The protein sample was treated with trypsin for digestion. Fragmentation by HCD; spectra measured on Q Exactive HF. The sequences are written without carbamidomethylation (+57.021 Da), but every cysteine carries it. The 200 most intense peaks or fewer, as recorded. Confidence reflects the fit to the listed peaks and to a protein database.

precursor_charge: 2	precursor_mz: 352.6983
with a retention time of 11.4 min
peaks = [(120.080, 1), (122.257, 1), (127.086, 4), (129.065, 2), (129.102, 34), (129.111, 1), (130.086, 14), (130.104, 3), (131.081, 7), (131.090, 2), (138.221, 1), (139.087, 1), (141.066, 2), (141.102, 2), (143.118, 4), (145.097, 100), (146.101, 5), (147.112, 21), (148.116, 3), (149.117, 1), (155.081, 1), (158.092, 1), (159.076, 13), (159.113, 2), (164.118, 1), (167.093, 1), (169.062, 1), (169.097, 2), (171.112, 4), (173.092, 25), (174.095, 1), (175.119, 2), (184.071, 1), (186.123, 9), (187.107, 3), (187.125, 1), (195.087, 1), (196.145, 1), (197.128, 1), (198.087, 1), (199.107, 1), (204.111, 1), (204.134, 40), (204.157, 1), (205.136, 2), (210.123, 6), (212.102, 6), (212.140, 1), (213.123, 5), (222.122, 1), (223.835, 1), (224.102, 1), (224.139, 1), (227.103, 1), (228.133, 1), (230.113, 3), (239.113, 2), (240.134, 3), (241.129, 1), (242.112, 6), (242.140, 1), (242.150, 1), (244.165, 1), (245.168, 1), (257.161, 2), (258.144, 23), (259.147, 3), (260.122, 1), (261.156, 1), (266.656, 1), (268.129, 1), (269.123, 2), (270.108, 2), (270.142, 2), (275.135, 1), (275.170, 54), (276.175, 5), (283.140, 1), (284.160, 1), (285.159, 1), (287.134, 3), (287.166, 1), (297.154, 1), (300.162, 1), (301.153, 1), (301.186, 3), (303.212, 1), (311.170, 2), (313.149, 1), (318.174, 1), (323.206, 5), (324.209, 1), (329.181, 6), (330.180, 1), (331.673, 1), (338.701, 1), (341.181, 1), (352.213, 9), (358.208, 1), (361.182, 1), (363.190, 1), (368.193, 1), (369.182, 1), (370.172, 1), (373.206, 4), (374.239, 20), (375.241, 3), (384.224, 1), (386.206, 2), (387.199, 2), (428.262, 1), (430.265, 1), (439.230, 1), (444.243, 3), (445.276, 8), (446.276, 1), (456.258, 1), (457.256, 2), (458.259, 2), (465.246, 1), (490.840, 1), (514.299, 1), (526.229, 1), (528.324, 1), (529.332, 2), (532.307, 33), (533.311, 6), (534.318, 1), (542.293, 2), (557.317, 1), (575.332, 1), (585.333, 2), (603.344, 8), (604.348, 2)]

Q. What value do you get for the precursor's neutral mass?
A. With 1.00728 as the proton mass, (m/z − 1.00728) × 2 = 703.382 Da.

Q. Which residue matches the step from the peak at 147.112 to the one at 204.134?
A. The gap is 57.022, which matches glycine (G), residue mass 57.021.

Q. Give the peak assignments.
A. 147.112 y1, 204.134 y2, 275.170 y3, 374.239 y4, 445.276 y5, 532.307 y6, 266.656 y6^2, 603.344 y7, 173.092 b2, 260.122 b3, 129.102 y1-18, 130.086 y1-17, 186.123 y2-18, 187.107 y2-17, 257.161 y3-18, 258.144 y3-17, 514.299 y6-18, 585.333 y7-18, 155.081 b2-18, 242.112 b3-18, 313.149 b4-18, 145.097 a2, 129.065 int. AG, 131.081 int. AS-28, 141.066 int. AS-18, 143.118 int. AV-28, 159.076 int. AS, 171.112 int. AV, 212.102 int. ASA-18, 228.133 int. VAG, 230.113 int. ASA, 242.150 int. AVA, 329.181 int. ASAV, 130.104 y1-18 M+1, 131.090 y1-17 M+1, 146.101 a2 M+1, 148.116 y1 M+1, 174.095 b2 M+1, 187.125 y2-18 M+1, 205.136 y2 M+1, 259.147 y3-17 M+1, 276.175 y3 M+1, 375.241 y4 M+1, 446.276 y5 M+1, 533.311 y6 M+1, 534.318 y6 M+2, 604.348 y7 M+1

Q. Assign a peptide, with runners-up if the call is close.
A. TASAVAGK, probability 0.99

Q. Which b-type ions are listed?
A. b2 and b3.